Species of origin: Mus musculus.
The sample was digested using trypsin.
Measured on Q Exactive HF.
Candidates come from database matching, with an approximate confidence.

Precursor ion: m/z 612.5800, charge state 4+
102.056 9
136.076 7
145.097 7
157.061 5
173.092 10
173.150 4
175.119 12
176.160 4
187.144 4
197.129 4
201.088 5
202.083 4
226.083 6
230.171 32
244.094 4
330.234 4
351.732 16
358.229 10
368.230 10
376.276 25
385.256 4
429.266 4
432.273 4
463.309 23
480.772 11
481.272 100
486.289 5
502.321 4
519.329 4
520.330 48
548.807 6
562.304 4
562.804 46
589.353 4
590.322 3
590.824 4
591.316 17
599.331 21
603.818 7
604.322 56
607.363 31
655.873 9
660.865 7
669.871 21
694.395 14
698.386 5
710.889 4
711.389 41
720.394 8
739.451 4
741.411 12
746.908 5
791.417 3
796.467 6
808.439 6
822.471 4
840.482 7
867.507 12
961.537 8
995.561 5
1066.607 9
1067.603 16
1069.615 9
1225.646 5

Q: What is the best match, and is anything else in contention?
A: [+229.1629]-K[+229.1629]DSGDYTITAENSSGSK[+229.1629]
Probability: 99%

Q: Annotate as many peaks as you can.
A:
mz,ion
102.056,Imm-E
136.076,Imm-Y
145.097,internal-TA-CO
173.092,internal-TA
201.088,internal-AE
202.083,internal-NS
226.083,internal-EN-H2O
230.171,cleaved tag
244.094,internal-EN
351.732,b(2)++
376.276,y(1)
463.309,y(2)
481.272,b(5)++
502.321,y(3)-H2O
520.330,y(3)
562.804,b(6)++
589.353,y(4)-H2O
604.322,b(7)-H2O++
607.363,y(4)
660.865,b(8)-H2O++
669.871,b(8)++
694.395,y(5)
711.389,b(9)-H2O++
720.394,b(9)++
746.908,b(10)-H2O++
791.417,y(6)-NH3
808.439,y(6)
961.537,b(5)
1225.646,b(7)
Likely interfering peptide: [+229.1629]-QAGPASVPLR, charge 2, m/z 612.87; its peaks: y(1) 175.119, y(3) 385.256, b(2) 429.266, b(3) 486.289, y(7) 739.451, b(6) 741.411, y(8) 796.467, b(7) 840.482, y(9) 867.507